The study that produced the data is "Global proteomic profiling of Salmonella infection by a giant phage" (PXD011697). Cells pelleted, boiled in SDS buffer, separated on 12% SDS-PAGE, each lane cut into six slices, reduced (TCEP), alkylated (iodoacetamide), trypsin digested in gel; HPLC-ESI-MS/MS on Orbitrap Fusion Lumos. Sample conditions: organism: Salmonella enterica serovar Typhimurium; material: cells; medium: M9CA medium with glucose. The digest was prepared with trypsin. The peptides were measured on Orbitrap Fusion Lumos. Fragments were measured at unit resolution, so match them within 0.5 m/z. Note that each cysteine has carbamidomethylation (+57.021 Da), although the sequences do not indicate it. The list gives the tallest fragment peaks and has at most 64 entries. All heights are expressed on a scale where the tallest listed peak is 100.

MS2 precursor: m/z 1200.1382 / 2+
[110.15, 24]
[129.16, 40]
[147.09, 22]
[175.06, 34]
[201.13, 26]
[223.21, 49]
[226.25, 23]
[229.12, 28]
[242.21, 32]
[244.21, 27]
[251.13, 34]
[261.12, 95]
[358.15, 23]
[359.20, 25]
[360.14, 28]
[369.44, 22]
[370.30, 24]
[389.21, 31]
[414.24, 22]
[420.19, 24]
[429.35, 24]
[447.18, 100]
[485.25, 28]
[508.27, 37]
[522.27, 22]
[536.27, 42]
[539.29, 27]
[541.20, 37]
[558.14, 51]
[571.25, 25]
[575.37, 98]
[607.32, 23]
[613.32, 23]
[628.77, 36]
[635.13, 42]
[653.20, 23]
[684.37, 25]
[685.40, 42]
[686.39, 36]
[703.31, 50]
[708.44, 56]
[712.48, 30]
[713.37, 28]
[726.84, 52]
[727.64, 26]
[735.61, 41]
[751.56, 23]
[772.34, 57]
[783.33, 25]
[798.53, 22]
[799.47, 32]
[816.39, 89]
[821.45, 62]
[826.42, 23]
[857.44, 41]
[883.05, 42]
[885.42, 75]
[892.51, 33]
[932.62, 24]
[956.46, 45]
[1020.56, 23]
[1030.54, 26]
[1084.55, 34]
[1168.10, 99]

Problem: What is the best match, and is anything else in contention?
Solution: ALM(ox)GFVHLAQGDITILQQSVNK
Certainty: 0.99

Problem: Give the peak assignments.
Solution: 447.18 = y_4, 575.37 = y_5, 261.12 = y_2, 816.39 = y_7, 885.42 = b_8, 772.34 = b_7, 703.31 = y_6, 956.46 = b_9, 536.27 = b_5, 883.05 = y_16++, 857.44 = a_8, 129.16 = y_1-H2O, 628.77 = b_12++, 1084.55 = b_10, 389.21 = b_4, 360.14 = y_3, 1030.54 = y_9, 571.25 = b_11++, 932.62 = y_17++, 110.15 = imm(H), 1020.56 = b_19++, 607.32 = a_6, 147.09 = y_1

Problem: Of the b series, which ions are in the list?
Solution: b4, b5, b7, b8, b9, b10, b11, b12 and b19.

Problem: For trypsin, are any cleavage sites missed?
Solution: None were missed.

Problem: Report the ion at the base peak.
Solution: What appears at m/z 447.18 is y_4, namely the last 4 residues (SVNK), charge 1+.